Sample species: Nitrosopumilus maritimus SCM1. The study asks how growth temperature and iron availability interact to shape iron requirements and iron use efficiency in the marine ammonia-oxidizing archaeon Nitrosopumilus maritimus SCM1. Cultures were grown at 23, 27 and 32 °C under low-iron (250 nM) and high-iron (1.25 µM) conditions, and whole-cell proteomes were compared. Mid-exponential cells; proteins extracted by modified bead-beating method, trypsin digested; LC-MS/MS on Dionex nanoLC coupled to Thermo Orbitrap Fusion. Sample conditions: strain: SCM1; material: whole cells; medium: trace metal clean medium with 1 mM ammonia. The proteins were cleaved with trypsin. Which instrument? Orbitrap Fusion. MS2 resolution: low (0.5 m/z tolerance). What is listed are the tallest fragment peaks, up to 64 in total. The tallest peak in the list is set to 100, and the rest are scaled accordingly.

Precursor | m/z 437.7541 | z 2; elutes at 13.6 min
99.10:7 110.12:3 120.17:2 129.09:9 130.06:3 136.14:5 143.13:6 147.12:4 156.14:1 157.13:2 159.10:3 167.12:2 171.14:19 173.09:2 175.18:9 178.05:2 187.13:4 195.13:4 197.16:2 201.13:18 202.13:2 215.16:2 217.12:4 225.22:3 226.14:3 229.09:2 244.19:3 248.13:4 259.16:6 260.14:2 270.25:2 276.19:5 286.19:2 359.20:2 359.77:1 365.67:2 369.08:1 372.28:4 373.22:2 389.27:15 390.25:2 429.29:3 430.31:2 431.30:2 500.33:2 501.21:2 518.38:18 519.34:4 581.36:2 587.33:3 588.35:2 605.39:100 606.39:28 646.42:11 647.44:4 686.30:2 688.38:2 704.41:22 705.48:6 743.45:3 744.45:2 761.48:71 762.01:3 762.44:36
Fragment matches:
175.18 y1 +R
276.19 y2 +T
389.27 y3 +I
518.38 y4 +E
605.39 y5 +S
704.41 y6 +V
761.48 y7 +G
171.14 b2 +LG
270.25 b3 +V
259.16 y2-NH3
587.33 y5-H2O
743.45 y7-H2O
581.36 b6-H2O
143.13 a2
390.25 y3 isotope
519.34 y4 isotope
606.39 y5 isotope
705.48 y6 isotope
Possible peptides: {"LGVSEITR": "99%"}
Modifications: none
Monoisotopic mass: 873.4920 Da
Matched intensity: 64%
Observed mass: 873.494 Da
Order not fixed by the main ion series: none